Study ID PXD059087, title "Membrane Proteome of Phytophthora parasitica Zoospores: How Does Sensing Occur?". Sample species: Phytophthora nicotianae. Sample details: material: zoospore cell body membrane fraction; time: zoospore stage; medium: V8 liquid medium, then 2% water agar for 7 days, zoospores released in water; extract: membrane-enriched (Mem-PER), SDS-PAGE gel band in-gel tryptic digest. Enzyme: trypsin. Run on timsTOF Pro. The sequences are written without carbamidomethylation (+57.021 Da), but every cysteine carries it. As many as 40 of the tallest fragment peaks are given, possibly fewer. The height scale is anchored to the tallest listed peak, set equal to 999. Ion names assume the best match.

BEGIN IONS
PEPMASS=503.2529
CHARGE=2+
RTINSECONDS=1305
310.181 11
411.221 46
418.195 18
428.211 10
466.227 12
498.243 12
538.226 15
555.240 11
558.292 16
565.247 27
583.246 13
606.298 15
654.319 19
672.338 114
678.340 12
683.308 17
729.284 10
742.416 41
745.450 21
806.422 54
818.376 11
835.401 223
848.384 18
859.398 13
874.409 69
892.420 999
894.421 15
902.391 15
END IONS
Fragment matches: 310.181 = y(2), 411.221 = y(3), 558.292 = y(4), 672.338 = y(5), 835.401 = y(6), 418.195 = y(6)(2+), 892.420 = y(7), 859.398 = b(7), 654.319 = y(5)-18, 818.376 = y(6)-17, 874.409 = y(7)-18
Top candidate: IGYNFTYK (very high, 99%)
PTMs: none
Formula: C49H68N10O13
Calculated mass: 1004.4967 Da
Bonds covered: 7 of 7
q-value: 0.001
Species: Phytophthora nicotianae
Precursor neutral mass: 1004.491 Da